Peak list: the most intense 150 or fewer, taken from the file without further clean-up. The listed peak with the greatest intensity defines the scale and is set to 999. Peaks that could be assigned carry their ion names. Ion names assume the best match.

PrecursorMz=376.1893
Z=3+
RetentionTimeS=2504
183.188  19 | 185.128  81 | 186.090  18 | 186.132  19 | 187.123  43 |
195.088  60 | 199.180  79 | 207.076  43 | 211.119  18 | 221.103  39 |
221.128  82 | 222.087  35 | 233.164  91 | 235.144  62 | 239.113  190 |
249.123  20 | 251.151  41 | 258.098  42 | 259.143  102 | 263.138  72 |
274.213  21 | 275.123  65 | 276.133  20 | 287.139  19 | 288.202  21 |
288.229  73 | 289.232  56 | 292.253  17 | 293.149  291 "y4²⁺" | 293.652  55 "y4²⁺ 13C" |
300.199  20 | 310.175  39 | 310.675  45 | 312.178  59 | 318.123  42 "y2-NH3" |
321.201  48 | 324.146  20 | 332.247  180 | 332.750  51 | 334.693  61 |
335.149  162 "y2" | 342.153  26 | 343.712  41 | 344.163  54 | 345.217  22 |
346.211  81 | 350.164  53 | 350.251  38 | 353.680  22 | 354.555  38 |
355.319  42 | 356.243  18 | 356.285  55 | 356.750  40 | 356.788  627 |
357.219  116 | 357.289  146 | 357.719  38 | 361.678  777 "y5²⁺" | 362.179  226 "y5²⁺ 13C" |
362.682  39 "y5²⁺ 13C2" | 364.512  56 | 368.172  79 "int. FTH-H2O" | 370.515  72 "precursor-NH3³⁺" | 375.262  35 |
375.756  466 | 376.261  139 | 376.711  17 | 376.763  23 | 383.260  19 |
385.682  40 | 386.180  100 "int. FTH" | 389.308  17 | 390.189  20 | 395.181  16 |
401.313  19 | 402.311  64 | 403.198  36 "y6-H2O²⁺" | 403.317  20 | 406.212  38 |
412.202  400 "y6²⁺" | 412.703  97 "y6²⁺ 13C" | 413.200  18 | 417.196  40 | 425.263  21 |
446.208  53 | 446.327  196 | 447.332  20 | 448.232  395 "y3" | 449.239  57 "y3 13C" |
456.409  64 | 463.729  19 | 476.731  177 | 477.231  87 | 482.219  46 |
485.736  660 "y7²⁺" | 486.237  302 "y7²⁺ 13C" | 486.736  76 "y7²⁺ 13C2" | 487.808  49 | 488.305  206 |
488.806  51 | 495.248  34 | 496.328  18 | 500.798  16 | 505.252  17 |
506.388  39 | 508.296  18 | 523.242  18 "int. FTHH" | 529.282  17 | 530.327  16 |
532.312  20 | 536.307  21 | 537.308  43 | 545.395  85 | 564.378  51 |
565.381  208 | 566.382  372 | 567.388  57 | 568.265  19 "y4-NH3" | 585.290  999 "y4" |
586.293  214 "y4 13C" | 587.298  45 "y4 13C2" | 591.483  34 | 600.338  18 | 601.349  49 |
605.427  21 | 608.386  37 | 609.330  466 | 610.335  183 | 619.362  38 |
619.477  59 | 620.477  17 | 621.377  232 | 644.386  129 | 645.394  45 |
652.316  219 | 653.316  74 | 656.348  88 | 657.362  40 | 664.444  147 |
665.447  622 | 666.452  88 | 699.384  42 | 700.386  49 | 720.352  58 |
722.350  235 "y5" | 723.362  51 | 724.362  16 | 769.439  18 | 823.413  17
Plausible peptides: {"[Carbamyl]-IFTHHLC[Carbamidomethyl]R": "secure"}
PTMs: carbamylation on the N-terminus and carbamidomethylation on C7; Molecular formula: C49H75N17O12S; Monoisotopic mass: 1125.5502 Da; Precursor error: -3.6 ppm; Source protein: Myb-binding protein 1A (MYBBP1A, Q9BQG0); Taxon: Homo sapiens; Precursor neutral mass: 1125.546 Da

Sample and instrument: The biological material was derived from Homo sapiens. Experimental condition: strain: BT-474; material: cultured breast cancer cells; extract: full proteome, hydrophilic strong anion exchange fractionation; fraction: 3. Proteins were proteolysed with trypsin. Fragmented using HCD.